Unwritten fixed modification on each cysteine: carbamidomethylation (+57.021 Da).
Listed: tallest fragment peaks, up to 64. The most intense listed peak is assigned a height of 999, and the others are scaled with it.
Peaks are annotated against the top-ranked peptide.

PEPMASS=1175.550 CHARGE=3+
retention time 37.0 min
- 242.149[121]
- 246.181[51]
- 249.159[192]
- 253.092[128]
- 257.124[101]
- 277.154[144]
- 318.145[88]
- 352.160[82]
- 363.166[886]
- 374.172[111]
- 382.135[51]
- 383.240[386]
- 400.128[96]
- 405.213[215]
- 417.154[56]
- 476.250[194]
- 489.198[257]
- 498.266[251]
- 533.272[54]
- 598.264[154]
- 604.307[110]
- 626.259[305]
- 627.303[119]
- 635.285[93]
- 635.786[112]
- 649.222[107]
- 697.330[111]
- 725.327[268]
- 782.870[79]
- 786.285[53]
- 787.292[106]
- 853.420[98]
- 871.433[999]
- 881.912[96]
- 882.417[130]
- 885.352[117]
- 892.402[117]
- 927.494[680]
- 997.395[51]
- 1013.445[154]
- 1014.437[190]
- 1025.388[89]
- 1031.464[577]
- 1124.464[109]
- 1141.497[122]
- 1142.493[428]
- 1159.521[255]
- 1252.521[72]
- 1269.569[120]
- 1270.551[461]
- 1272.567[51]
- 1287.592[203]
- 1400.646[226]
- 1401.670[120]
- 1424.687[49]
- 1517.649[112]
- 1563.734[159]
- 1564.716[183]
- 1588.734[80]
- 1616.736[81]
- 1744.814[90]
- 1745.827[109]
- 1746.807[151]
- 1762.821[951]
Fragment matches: no ion series assigned
ID: unknown

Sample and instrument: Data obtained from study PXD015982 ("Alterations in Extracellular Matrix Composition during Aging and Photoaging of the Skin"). In terms of species, the sample is from Homo sapiens. The study examines how intrinsic aging and photoaging change the proteomic composition of the human dermal extracellular matrix. Skin from six donors in two groups (likely young and aged) was sampled at the hip, the inner arm (sun-protected) and the forearm (sun-exposed). Each sample was split into sequential cellular, soluble ECM and insoluble ECM fractions, which were analysed separately. Sample details: material: skin, inner arm (sun-protected); extract: cellular fraction (NaCl/CHAPS). Protein digestion was performed with trypsin. These spectra were measured on LTQ Orbitrap Velos.